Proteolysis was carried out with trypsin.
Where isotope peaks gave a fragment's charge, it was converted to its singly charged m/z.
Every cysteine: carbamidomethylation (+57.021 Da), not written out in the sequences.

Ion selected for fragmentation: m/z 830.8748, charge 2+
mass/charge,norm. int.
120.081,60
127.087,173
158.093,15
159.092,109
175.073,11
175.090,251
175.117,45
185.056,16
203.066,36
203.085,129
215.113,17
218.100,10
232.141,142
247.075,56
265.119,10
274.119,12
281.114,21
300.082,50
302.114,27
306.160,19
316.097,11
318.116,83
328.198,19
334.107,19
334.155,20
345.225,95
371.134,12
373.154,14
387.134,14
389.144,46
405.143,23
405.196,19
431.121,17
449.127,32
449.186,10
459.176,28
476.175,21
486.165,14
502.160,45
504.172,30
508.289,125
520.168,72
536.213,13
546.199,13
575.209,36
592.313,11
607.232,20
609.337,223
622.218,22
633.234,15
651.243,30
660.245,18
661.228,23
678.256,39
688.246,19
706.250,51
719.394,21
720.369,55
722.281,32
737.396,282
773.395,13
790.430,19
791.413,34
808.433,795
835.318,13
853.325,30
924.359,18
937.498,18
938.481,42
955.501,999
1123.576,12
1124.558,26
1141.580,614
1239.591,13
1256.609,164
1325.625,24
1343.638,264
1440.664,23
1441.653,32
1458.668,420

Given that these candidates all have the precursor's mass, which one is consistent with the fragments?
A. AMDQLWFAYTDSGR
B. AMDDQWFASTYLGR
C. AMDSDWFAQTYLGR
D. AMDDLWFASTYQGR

Final answer: C, AMDSDWFAQTYLGR.

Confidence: firm, 99%
Explained peaks: 120.08 immonium F; 158.09 y1-NH3; 159.09 immonium W; 175.07 internal DS-CO; 175.09 a2; 175.12 y1; 185.06 internal DS-H2O; 203.07 internal DS; 203.09 b2; 215.11 y2-NH3; 232.14 y2; 247.08 internal MD; 265.12 internal TY; 274.12 internal DW-CO; 302.11 internal DW; 306.16 internal WF-CO; 316.10 internal MDS-H2O; 318.12 b3; 328.20 y3-NH3; 334.11 internal MDS; 334.16 internal WF; 345.23 y3; 371.13 internal SDW-H2O; 387.13 b4-H2O; 389.14 internal SDW; 405.14 b4; 405.20 internal WFA; 449.19 internal DWF; 502.16 b5-H2O; 504.17 internal DSDW; 508.29 y4; 520.17 b5; 536.21 internal SDWF; 592.31 y5-NH3; 609.34 y5; 678.26 a6; 688.25 b6-H2O; 706.25 b6; 720.37 y6-NH3; 737.40 y6; 791.41 y7-NH3; 808.43 y7; 853.33 b7; 924.36 b8; 937.50 y8-H2O; 938.48 y8-NH3; 955.50 y8; 1123.58 y9-H2O; 1124.56 y9-NH3; 1141.58 y9; 1239.59 y10-NH3; 1256.61 y10; 1325.63 y11-H2O; 1343.64 y11; 1440.66 y12-H2O; 1441.65 y12-NH3; 1458.67 y12